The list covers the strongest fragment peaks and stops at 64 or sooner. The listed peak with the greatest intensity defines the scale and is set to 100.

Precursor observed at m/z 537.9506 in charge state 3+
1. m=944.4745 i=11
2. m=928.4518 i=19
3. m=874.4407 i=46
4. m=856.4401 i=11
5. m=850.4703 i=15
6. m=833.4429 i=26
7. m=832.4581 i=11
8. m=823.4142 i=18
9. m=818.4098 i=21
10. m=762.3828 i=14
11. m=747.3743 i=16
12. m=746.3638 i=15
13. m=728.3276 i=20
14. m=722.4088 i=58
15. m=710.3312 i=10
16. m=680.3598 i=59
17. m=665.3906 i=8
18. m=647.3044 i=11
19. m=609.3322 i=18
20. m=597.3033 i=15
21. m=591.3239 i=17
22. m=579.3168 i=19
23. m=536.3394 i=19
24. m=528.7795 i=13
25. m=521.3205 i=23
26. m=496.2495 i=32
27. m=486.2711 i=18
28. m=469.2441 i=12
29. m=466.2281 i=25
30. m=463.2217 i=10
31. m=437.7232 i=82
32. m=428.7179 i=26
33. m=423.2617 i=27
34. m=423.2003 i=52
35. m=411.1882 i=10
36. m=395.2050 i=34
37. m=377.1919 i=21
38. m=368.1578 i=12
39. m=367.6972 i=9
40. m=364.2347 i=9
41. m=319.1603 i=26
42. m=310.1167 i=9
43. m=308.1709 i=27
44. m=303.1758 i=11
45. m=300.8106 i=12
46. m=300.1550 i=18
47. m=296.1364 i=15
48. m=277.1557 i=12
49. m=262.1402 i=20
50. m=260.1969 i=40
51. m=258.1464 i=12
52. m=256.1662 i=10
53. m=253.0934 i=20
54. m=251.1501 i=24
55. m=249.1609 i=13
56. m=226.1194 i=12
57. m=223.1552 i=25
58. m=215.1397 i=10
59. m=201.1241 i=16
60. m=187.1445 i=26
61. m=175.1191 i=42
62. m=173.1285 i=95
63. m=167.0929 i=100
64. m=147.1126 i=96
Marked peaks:
- y1, 147.1126
- y2, 260.1969
- int. GEL, 300.1550
- b5-H2O(2+), 308.1709
- y3, 423.2617
- int. GELY, 463.2217
- b4-NH3, 469.2441
- b4, 486.2711
- y4, 536.3394
- y5, 665.3906
- y6, 722.4088
- b6, 762.3828
- y7-H2O, 832.4581
- y7-NH3, 833.4429
- y7, 850.4703
Peptide matches:
1. KKNDFEQGELYLK - 99%
Mods: none | Calculated mass: 1610.8304 Da | Bonds covered: 8 of 12 | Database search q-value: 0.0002 | From protein: Serine beta-lactamase-like protein LACTB, mitochondrial (Lactb, D3ZFJ6) | Residues whose order the peaks leave open: K1-D4, F5-E6

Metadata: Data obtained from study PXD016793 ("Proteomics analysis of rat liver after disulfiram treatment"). The sample under study is from Rattus norvegicus. Sample details: strain: Sprague-Dawley; material: liver; treatment: disulfiram; dose: 100 mg/kg body weight; medium: standard diet; time: 12 weeks. Protease used: trypsin. The instrument was Q Exactive, and the fragmentation method was HCD.